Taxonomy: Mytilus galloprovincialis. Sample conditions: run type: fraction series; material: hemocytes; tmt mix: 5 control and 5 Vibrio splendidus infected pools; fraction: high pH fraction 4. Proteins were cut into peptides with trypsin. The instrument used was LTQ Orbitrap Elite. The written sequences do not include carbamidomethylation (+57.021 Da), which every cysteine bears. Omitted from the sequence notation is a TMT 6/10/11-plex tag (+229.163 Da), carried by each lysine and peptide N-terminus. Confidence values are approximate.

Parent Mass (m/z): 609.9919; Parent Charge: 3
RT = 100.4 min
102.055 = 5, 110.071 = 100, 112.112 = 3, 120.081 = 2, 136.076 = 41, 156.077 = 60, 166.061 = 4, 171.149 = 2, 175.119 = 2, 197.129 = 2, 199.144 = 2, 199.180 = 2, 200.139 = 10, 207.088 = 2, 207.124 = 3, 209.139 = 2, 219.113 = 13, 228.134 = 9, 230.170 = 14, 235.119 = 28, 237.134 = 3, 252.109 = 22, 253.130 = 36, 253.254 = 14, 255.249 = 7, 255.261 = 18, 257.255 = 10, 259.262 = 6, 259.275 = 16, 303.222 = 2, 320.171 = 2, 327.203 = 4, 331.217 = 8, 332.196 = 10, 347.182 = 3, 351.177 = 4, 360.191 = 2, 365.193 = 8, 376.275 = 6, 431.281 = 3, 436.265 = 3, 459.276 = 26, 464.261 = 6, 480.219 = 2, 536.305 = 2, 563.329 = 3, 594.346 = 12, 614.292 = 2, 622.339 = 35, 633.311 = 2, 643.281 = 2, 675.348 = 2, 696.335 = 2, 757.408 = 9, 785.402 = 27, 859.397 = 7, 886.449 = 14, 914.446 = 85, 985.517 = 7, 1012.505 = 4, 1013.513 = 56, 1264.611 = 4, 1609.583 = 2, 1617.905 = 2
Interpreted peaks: 156.077: y1 +H, 253.130: y2 +P, 331.217: b1 +T, 459.276: b2 +Q, 622.339: b3 +Y, 785.402: b4 +Y, 914.446: b5 +E, 1013.513: b6 +V, 1264.611: b8 +HN, 235.119: y2-H2O, 303.222: a1, 431.281: a2, 594.346: a3, 757.408: a4, 886.449: a5, 985.517: a6, 171.149: internal-VV-CO, 197.129: internal-VP, 199.144: internal-VV, 200.139: internal-NI-CO, 209.139: internal-VH-CO, 228.134: internal-NI, 237.134: internal-VH, 252.109: internal-HN, 327.203: internal-NIV, 351.177: internal-VHN, 365.193: internal-HNI, 464.261: internal-VHNI, 480.219: internal-EVHN, 102.055: immonium E, 110.071: immonium H, 136.076: immonium Y, 230.170: tag ion
Shortlist:
* TQYYEVHNIVVPH (prob. 0.99)
Cleavages seen: 9 of 12
Source protein: phosphoenolpyruvate carboxykinase (GTP) (MGAL_10B018446, A0A8B6CG53)
Position in protein: 18-30
Taxon: Mytilus galloprovincialis
Precursor neutral mass: 1826.954 Da
Peptide ends: one end was not made by the enzyme